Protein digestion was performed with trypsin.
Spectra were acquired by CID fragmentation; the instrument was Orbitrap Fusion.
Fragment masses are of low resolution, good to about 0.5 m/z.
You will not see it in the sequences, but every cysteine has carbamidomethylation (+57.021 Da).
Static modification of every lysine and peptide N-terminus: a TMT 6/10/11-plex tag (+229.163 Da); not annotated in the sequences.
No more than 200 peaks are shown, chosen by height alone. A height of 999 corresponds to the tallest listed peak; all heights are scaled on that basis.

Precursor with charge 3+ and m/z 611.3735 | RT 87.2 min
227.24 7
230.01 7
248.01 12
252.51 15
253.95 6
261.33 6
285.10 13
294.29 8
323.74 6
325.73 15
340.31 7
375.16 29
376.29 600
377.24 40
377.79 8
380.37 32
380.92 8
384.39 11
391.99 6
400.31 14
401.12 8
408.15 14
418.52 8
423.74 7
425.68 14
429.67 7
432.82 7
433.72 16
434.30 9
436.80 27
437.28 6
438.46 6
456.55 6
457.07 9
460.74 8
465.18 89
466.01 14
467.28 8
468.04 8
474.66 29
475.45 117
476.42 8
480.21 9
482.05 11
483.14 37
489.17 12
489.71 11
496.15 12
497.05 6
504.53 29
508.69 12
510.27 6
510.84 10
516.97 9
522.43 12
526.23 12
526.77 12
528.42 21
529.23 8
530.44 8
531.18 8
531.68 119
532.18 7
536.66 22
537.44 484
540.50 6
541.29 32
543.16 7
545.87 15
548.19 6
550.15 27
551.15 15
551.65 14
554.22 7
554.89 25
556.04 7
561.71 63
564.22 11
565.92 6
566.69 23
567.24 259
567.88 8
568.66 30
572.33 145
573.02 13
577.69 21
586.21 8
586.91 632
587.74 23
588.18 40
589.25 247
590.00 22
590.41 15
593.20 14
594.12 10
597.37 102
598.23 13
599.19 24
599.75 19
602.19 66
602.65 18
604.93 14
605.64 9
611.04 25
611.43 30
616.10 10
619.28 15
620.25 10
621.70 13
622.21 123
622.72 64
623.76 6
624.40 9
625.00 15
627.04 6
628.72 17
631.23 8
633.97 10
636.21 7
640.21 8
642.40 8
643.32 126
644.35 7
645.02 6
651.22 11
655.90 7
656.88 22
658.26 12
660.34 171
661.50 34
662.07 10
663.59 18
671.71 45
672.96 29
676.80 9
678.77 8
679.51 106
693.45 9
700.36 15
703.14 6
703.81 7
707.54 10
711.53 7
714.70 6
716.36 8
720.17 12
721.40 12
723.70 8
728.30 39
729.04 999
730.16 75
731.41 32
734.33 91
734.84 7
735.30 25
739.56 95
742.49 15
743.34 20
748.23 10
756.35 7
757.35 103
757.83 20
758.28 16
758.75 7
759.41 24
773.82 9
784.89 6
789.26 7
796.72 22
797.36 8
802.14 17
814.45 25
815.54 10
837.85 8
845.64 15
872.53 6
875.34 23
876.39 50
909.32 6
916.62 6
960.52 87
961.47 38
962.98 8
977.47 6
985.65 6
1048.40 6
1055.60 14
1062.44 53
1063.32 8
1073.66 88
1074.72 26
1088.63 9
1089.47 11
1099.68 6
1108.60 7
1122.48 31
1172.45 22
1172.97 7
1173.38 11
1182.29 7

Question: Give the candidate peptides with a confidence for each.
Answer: YIDIPELVANVK, probability 99%

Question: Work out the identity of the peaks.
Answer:
m/z 376.29: y1
m/z 377.24: y1 M+1
m/z 436.80: y6^2+
m/z 475.45: y2
m/z 476.42: y2 M+1
m/z 537.44: b7^2+
m/z 572.33: y3-NH3
m/z 586.91: b8^2+
m/z 589.25: y3
m/z 597.37: y9-H2O^2+
m/z 622.21: b9^2+
m/z 643.32: y4-NH3
m/z 644.35: y4-NH3 M+1
m/z 660.34: y4
m/z 661.50: y4 M+1
m/z 679.51: b10^2+
m/z 729.04: b11^2+
m/z 734.33: b4
m/z 759.41: y5
m/z 960.52: b6
m/z 961.47: b6 M+1
m/z 1073.66: b7
m/z 1074.72: b7 M+1

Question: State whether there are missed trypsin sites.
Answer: None.

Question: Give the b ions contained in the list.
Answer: b4, b6, b7, b8, b9, b10 and b11.

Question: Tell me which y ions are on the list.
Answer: y1, y2, y3, y4, y5 and y6.